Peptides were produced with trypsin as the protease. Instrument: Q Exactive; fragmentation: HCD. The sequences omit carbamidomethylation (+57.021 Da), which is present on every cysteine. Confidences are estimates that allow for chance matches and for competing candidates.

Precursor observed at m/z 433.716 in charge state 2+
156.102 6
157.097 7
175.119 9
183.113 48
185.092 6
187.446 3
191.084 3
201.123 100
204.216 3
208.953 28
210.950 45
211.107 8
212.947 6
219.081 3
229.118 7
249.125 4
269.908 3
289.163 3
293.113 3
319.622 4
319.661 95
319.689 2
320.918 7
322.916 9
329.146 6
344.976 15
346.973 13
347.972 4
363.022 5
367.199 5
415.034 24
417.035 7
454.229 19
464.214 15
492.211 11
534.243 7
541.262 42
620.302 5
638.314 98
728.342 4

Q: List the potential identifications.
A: EVPSSGYK
Certainty: very high, 99%

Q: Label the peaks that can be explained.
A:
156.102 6 unassigned
157.097 7 internal-PS-CO
175.119 9 unassigned
183.113 48 unassigned
185.092 6 internal-PS
187.446 3 unassigned
191.084 3 unassigned
201.123 100 a2
204.216 3 unassigned
208.953 28 unassigned
210.950 45 unassigned
211.107 8 b2-H2O
212.947 6 unassigned
219.081 3 unassigned
229.118 7 b2
249.125 4 unassigned
269.908 3 unassigned
289.163 3 unassigned
293.113 3 unassigned
319.622 4 unassigned
319.661 95 y6++
319.689 2 unassigned
320.918 7 unassigned
322.916 9 unassigned
329.146 6 internal-PSSG
344.976 15 unassigned
346.973 13 unassigned
347.972 4 unassigned
363.022 5 unassigned
367.199 5 y3
415.034 24 unassigned
417.035 7 unassigned
454.229 19 y4
464.214 15 unassigned
492.211 11 internal-PSSGY
534.243 7 unassigned
541.262 42 y5
620.302 5 y6-H2O
638.314 98 y6
728.342 4 unassigned

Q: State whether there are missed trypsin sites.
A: The peptide contains none.

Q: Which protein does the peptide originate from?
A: Glutamine synthetase (glnA, O66514), residues 165 to 172.